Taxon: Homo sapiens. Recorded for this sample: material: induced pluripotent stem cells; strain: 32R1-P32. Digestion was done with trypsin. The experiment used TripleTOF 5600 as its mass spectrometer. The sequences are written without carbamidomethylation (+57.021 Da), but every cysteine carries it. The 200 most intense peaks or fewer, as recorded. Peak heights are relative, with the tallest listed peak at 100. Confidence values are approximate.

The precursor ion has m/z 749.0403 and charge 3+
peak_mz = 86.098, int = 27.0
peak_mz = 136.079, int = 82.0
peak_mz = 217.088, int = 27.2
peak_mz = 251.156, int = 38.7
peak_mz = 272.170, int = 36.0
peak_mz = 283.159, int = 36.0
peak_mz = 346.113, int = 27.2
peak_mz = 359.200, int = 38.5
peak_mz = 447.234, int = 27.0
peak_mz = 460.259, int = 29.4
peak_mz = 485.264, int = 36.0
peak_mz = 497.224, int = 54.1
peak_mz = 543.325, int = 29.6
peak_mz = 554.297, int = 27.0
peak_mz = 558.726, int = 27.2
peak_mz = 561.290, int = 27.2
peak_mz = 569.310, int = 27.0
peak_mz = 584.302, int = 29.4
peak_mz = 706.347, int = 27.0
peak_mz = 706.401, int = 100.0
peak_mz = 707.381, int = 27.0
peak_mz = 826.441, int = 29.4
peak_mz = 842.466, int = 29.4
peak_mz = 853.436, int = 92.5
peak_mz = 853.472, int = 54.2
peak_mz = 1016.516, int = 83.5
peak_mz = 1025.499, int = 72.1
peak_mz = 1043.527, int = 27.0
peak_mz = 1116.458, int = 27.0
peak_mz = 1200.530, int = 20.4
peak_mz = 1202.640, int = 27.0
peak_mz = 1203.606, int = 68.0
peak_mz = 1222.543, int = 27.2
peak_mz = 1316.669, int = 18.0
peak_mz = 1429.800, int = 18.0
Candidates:
1. SSNWGTSPLLWYFYSALPR (confidence 90%)
Chemical formula: C108H149N25O28
Monoisotopic mass: 2244.1004 Da
Precursor error: -0.6 ppm
Explained intensity: 41%
Backbone bonds with an ion: 6 of 18
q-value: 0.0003
Source protein: Dol-P-Man:Man(7)GlcNAc(2)-PP-Dol alpha-1,6-mannosyltransferase (ALG12, Q9BV10)
Residues: 252-270
Neutral mass: 2244.099 Da
Fragment ions: 86.098 [imm. L/I]; 136.079 [imm. Y]; 272.170 [y2]; 497.224 [internal WYF]; 543.325 [y5]; 706.401 [y6]; 853.472 [y7]; 1016.516 [y8]; 1025.499 [b10-H2O]; 1043.527 [b10]